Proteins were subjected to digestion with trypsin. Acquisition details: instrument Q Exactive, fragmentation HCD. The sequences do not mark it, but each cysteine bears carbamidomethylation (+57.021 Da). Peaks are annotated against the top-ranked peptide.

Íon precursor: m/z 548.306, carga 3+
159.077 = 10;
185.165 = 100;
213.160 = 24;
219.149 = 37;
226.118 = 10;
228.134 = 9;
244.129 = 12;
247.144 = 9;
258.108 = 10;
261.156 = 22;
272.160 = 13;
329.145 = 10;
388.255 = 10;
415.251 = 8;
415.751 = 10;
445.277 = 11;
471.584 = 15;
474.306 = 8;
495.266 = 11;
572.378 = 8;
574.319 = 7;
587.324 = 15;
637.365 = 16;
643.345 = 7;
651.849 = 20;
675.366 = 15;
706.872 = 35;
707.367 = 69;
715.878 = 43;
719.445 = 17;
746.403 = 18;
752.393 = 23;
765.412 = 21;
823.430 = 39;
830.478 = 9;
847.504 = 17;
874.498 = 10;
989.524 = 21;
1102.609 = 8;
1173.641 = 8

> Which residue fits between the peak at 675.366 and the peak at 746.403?
A gap of 71.037 fits alanine (A), residue mass 71.037.

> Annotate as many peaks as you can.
[(185.165, "a2"), (213.160, "b2"), (228.134, "int VQ"), (244.129, "y2-NH3"), (258.108, "int QE"), (261.156, "y2"), (329.145, "int QEA"), (445.277, "y4"), (495.266, "y9++"), (574.319, "y5"), (587.324, "y11++"), (651.849, "y12++"), (675.366, "y6"), (706.872, "y13-H2O++"), (707.367, "y13-NH3++"), (715.878, "y13++"), (746.403, "y7"), (765.412, "y14++"), (874.498, "y8"), (989.524, "y9"), (1102.609, "y10"), (1173.641, "y11")]

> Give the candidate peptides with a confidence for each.
LVQEAIDKATEALNK
Reliability: 99%
Competing matches: none
Likely interfering peptide: FVQFAIAAVK/2 at m/z 547.32, with b2 247.144, y4 388.255, y6 572.378, y7 719.445, y8 847.504